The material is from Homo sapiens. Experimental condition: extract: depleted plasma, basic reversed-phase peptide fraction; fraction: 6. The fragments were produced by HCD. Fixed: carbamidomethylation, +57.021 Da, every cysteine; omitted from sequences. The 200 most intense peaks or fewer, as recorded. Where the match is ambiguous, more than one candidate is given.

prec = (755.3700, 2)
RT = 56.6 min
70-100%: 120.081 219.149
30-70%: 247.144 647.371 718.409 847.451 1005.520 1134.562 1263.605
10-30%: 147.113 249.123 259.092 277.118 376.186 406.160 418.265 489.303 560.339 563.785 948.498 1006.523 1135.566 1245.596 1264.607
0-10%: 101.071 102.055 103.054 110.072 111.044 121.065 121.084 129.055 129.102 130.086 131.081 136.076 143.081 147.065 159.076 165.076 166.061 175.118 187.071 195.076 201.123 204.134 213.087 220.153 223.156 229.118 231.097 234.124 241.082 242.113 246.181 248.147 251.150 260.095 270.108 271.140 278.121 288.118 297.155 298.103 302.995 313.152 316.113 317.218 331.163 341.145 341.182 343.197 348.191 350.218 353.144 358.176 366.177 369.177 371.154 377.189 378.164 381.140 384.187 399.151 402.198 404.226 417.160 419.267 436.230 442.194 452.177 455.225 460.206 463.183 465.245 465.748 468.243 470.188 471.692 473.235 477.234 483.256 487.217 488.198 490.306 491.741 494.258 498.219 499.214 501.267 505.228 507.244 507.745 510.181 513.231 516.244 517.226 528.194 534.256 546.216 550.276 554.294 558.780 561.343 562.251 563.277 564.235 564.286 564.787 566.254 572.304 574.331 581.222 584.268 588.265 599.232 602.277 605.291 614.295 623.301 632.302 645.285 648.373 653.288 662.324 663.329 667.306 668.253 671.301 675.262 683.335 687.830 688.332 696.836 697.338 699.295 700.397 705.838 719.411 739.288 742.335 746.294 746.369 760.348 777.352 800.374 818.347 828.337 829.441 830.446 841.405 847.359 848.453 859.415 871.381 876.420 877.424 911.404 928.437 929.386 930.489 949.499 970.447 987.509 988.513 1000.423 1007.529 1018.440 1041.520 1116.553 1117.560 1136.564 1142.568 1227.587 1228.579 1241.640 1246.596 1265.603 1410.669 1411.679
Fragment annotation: 102.055 = Imm-E | 120.081 = Imm-F | 121.084 = Imm-F isotope | 129.102 = y1-H2O | 130.086 = y1-NH3 | 131.081 = internal GT-CO | 143.081 = internal AA | 147.113 = y1 | 159.076 = internal GT | 187.071 = internal EG | 213.087 = internal TE-H2O | 219.149 = a2 | 220.153 = a2 isotope | 231.097 = internal TE | 241.082 = internal EE-H2O | 246.181 = y2 | 247.144 = b2 | 248.147 = b2 isotope | 249.123 = internal FE-CO | 259.092 = internal EE | 260.095 = internal EE isotope | 270.108 = internal EGT-H2O | 277.118 = internal FE | 278.121 = internal FE isotope | 288.118 = internal EGT | 298.103 = internal EEG-H2O | 316.113 = internal EEG | 317.218 = y3 | 331.163 = internal SAAT | 343.197 = internal ATAV | 348.191 = a3 | 358.176 = b3-H2O | 376.186 = b3 | 377.189 = b3 isotope | 406.160 = internal FEE | 417.160 = internal EEGT | 418.265 = y4 | 419.267 = y4 isotope | 463.183 = internal FEEG | 477.234 = a4 | 487.217 = b4-H2O | 489.303 = y5 | 490.306 = y5 isotope | 494.258 = y11-H2O++ | 505.228 = b4 | 534.256 = a5 | 558.780 = y12-H2O++ | 560.339 = y6 | 561.343 = y6 isotope | 562.251 = b5 | 623.301 = y13-H2O++ | 632.302 = y13++ | 645.285 = b6-H2O | 647.371 = y7 | 648.373 = y7 isotope | 696.836 = y14-H2O++ | 697.338 = y14-H2O++ isotope | 700.397 = y8-H2O | 705.838 = y14++ | 718.409 = y8 | 719.411 = y8 isotope | 746.369 = prec-H2O++ | 829.441 = y9-H2O | 830.446 = y9-H2O isotope | 847.451 = y9 | 848.453 = y9 isotope | 930.489 = y10-H2O | 948.498 = y10 | 949.499 = y10 isotope | 987.509 = y11-H2O | 988.513 = y11-H2O isotope | 1005.520 = y11 | 1006.523 = y11 isotope | 1007.529 = y11 2nd isotope | 1116.553 = y12-H2O | 1117.560 = y12-H2O isotope | 1134.562 = y12 | 1135.566 = y12 isotope | 1136.564 = y12 2nd isotope | 1245.596 = y13-H2O | 1246.596 = y13-H2O isotope | 1263.605 = y13 | 1264.607 = y13 isotope | 1265.603 = y13 2nd isotope | 1410.669 = y14 | 1411.679 = y14 isotope
Top hit: VFEEGTEASAATAVK [90%]
Calculated monoisotopic mass: 1508.7359 Da; Explained intensity: 78%; Protein match: Alpha-1-antichymotrypsin (SERPINA3, P01011); Position in protein: 365-379